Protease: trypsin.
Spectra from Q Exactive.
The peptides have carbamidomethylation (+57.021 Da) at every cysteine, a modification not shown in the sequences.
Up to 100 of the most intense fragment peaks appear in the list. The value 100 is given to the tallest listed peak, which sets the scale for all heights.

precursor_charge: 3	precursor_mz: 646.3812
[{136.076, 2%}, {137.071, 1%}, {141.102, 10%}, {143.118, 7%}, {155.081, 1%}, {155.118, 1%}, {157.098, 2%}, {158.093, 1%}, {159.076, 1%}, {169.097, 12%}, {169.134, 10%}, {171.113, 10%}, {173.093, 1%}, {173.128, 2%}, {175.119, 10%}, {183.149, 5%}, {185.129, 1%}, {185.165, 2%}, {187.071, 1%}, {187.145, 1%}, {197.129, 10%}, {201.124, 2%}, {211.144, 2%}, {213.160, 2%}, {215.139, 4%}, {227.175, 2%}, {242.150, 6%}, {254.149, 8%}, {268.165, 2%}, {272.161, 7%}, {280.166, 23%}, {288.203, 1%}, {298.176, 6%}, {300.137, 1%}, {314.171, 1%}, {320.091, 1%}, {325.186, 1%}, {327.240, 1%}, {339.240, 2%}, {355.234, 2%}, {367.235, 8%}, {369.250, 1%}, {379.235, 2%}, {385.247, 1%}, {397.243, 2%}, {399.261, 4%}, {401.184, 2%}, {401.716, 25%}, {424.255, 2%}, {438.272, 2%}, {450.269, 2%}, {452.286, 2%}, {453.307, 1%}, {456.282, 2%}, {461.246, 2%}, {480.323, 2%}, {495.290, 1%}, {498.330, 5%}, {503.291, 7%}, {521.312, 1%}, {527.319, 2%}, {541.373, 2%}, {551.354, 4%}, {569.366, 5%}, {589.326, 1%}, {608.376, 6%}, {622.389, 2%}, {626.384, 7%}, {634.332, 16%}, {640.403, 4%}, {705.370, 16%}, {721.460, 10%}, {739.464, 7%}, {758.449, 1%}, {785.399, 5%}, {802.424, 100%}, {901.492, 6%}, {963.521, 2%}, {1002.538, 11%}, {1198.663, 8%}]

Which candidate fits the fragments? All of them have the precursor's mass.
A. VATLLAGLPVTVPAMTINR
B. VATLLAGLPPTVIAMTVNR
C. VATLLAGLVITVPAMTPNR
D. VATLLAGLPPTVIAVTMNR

The answer is A. For the b and y ions, the match counts are 16 for A, 9 for B, 9 for C and 9 for D.

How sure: confident, 99%
Identified fragments:
m/z 141.102: int. PA-CO
m/z 143.118: a2+
m/z 155.081: int. AT-H2O
m/z 158.093: y1-NH3+
m/z 169.097: int. PA
m/z 169.134: int. PV-CO
m/z 171.113: b2+
m/z 173.093: int. AT
m/z 173.128: int. VT-CO
m/z 175.119: y1+
m/z 183.149: int. LP-CO
m/z 185.129: int. LA
m/z 187.145: int. TL-CO
m/z 197.129: int. PV
m/z 201.124: int. VT
m/z 211.144: int. LP
m/z 215.139: int. TL
m/z 227.175: int. LL
m/z 242.150: int. LAG
m/z 254.149: b3-H2O+
m/z 268.165: int. GLP
m/z 272.161: b3+
m/z 280.166: int. PVT-H2O
m/z 298.176: int. PVT
m/z 300.137: int. PAM
m/z 355.234: int. LLAG
m/z 367.235: b4-H2O+
m/z 385.247: b4+
m/z 397.243: int. PVTV
m/z 399.261: int. ATLL
m/z 401.184: int. PAMT
m/z 401.716: y7++
m/z 480.323: b5-H2O+
m/z 498.330: b5+
m/z 503.291: y4+
m/z 541.373: a6+
m/z 551.354: b6-H2O+
m/z 569.366: b6+
m/z 608.376: b7-H2O+
m/z 626.384: b7+
m/z 634.332: y5+
m/z 705.370: y6+
m/z 721.460: b8-H2O+
m/z 739.464: b8+
m/z 785.399: y7-NH3+
m/z 802.424: y7+
m/z 901.492: y8+
m/z 1002.538: y9+
m/z 1198.663: y11+